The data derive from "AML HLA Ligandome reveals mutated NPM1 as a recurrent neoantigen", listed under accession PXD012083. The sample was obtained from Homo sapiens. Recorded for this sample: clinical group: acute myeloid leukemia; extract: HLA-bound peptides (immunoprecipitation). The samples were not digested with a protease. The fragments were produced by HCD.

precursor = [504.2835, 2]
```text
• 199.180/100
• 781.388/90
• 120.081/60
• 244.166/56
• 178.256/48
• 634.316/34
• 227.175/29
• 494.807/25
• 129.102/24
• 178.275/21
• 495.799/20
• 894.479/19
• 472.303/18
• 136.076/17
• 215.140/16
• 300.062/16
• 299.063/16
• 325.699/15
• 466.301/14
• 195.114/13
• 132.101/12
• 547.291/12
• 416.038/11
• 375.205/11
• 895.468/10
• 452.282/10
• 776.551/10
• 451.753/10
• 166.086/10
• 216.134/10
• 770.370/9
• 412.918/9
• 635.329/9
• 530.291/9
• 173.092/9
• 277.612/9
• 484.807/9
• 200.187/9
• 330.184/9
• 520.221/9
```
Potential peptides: {"LLFSATMPK": "firm"}
PTMs: none | Chemical formula: C47H78N10O12S | Intensity explained: 52% | Bonds covered: 6 of 8 | Species: Homo sapiens | Residues whose order the peaks leave open: A5-T6, P8-K9
Fragment annotation:
120.081: imm. F
129.102: y1-H2O
173.092: internal-AT
199.180: a2
227.175: b2
244.166: y2
375.205: y3
547.291: y5
634.316: y6
781.388: y7
894.479: y8